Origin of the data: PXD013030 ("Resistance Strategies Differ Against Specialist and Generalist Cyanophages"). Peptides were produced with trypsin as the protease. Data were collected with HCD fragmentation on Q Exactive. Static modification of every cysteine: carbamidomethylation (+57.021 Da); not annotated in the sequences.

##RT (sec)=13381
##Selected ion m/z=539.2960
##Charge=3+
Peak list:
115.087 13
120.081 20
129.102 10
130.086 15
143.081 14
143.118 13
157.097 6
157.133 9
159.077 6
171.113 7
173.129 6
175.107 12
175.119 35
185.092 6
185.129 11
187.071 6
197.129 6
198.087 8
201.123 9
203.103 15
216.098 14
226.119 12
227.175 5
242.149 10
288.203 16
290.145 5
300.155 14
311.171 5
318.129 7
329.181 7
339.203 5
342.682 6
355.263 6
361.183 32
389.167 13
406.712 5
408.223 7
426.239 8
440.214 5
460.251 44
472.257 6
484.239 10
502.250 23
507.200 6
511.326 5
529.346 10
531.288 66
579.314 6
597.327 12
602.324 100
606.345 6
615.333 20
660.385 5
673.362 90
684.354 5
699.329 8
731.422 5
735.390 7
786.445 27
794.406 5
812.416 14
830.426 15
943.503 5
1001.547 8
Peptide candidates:
1. TTDALLSQLAAAVADR [0.99]
Mods: none
Calculated monoisotopic mass: 1614.8577 Da
Precursor error: +5.2 ppm
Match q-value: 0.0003
Cleavage: one end was not made by the enzyme
Order taken from the database: S7-Q8
What each peak is: 115.087 [internal AA-28], 143.081 [internal AA], 143.118 [internal AV-28], 157.133 [internal AL-28], 159.077 [internal DA-28], 171.113 [internal AV], 173.129 [internal LS-28], 175.107 [a2], 175.119 [y1], 185.092 [b2-18], 185.129 [internal AL], 187.071 [internal DA], 198.087 [internal SQ-18], 201.123 [internal LS], 203.103 [b2], 216.098 [internal SQ], 227.175 [internal LL], 242.149 [internal QL], 290.145 [y2], 300.155 [internal DAL], 311.171 [internal LSQ-18], 318.129 [b3], 329.181 [internal LSQ], 361.183 [y3], 389.167 [b4], 460.251 [y4], 484.239 [b5-18], 502.250 [b5], 531.288 [y5], 597.327 [b6-18], 602.324 [y6], 615.333 [b6], 673.362 [y7], 684.354 [b7-18], 786.445 [y8], 812.416 [b8-18], 830.426 [b8], 943.503 [b9]